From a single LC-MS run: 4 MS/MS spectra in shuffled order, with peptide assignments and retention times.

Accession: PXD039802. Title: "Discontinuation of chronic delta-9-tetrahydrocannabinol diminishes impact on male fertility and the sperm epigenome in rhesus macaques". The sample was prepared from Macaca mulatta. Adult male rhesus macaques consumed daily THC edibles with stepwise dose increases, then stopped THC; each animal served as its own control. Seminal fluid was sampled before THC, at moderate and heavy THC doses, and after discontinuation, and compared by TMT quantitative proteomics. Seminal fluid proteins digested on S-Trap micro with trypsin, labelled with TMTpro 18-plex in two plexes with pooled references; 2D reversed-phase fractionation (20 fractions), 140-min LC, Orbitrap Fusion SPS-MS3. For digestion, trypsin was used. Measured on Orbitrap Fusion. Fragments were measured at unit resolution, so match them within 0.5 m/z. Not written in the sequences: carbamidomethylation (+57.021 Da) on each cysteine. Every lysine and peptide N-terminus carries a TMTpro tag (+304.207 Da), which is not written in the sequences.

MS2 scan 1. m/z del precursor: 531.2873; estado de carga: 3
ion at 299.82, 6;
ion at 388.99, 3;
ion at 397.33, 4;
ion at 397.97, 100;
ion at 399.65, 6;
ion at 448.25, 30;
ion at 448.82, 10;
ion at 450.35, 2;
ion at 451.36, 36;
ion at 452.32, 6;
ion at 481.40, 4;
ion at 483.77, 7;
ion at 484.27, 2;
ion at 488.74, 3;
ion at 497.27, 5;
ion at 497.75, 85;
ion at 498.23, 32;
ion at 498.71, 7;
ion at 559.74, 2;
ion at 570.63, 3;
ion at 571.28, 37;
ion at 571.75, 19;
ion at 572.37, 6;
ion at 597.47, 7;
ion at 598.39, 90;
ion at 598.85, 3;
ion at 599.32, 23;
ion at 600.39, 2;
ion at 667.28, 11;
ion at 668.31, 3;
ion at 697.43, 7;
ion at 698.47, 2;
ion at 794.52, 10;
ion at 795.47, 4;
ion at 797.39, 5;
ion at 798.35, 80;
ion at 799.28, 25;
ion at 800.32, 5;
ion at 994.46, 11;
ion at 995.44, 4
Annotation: y2++ 299.82, y4++ 397.97, b4++ 399.65, b5++ 448.25, y1+ 451.36, y1+ isotope 452.32, b6-H2O++ 488.74, b6++ 497.75, b7++ 571.28, y2+ 598.39, b3+ 667.28, b3+ isotope 668.31, y3+ 697.43, y3+ isotope 698.47, y4+ 794.52, y4+ isotope 795.47, b4+ 798.35, b4+ isotope 799.28, b6+ 994.46, b6+ isotope 995.44
Candidate peptides: {"SCDMPVFK": "confident, 99%"}
Recorded at 72.5 min

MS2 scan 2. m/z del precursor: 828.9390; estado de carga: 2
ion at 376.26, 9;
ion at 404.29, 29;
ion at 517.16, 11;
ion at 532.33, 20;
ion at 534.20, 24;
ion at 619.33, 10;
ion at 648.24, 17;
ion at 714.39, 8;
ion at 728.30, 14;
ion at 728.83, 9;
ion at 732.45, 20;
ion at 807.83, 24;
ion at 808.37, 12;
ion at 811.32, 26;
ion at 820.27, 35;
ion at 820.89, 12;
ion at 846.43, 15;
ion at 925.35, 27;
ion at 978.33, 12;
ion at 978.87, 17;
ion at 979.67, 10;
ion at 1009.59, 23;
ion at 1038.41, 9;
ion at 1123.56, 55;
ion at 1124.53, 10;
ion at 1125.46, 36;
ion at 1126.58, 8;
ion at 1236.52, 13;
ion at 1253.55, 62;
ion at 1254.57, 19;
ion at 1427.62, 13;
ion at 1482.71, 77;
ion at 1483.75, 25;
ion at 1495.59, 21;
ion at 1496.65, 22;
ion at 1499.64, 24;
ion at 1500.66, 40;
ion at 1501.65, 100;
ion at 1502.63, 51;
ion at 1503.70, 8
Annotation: a1+ 376.26, b1+ 404.29, y4-NH3+ 517.16, b2+ 532.33, y4+ 534.20, b3+ 619.33, y5+ 648.24, b4-H2O+ 714.39, b4+ 732.45, y6+ 811.32, precursor-H2O++ 820.27, precursor-NH3++ 820.89, b5+ 846.43, y7+ 925.35, b6+ 1009.59, y8+ 1038.41, b7+ 1123.56, b7+ isotope 1124.53, y9+ 1125.46, y9+ isotope 1126.58, y10-NH3+ 1236.52, y10+ 1253.55, y10+ isotope 1254.57, b10+ 1482.71, b10+ isotope 1483.75
Candidate peptides: {"VQSINYNPFDR": "confident, 99%"}
Recorded at 79.7 min

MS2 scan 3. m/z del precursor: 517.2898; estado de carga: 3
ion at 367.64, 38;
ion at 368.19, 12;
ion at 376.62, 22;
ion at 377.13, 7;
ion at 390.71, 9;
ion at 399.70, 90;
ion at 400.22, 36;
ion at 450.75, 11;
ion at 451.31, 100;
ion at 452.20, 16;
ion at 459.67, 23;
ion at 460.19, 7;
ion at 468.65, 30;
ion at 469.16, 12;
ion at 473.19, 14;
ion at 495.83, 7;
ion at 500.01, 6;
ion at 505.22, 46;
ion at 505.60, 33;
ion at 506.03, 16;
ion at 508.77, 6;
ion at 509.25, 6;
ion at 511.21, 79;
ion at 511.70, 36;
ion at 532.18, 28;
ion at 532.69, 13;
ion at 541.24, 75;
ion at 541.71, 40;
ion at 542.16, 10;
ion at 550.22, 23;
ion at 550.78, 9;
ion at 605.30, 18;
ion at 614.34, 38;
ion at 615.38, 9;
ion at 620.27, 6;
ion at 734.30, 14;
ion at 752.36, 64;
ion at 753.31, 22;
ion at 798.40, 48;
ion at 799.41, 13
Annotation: b4-H2O++ 367.64, b4++ 376.62, y4-H2O++ 390.71, y4++ 399.70, y1+ 451.31, y1+ isotope 452.20, b6-H2O++ 459.67, b6++ 468.65, y5++ 473.19, precursor-H2O+++ 511.21, b7-H2O++ 541.24, b7++ 550.22, b3+ 605.30, y2+ 614.34, y2+ isotope 615.38, b4+ 752.36, b4+ isotope 753.31, y4+ 798.40, y4+ isotope 799.41
Candidate peptides: {"ATQM[+15.9949]PSYK": "confident, 98%"}
Recorded at 57.2 min

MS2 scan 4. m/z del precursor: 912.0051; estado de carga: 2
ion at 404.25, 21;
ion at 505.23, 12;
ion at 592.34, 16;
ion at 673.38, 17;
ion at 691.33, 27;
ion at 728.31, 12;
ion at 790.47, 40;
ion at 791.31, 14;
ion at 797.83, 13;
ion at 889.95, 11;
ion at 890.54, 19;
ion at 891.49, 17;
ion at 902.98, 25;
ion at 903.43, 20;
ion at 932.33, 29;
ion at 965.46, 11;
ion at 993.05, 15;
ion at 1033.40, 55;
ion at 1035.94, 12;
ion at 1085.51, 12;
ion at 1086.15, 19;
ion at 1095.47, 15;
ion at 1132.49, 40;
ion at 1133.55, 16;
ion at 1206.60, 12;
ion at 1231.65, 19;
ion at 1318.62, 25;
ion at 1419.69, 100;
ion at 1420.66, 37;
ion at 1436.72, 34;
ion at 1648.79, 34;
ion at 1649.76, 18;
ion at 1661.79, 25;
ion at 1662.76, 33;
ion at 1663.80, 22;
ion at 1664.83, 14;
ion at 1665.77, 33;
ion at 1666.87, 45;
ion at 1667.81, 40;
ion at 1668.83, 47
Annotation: b1+ 404.25, b2+ 505.23, b3+ 592.34, b4-H2O+ 673.38, b4+ 691.33, y6+ 728.31, b5+ 790.47, b5+ isotope 791.31, b6+ 891.49, precursor-H2O++ 902.98, y8+ 932.33, y9+ 1033.40, b8+ 1095.47, y10+ 1132.49, y10+ isotope 1133.55, y11+ 1231.65, y12+ 1318.62, y13+ 1419.69, y13+ isotope 1420.66, b11+ 1436.72, b13+ 1648.79, b13+ isotope 1649.76
Candidate peptides: {"VTSVVTGFNNLPDR": "confident, 99%"}
Recorded at 83.0 min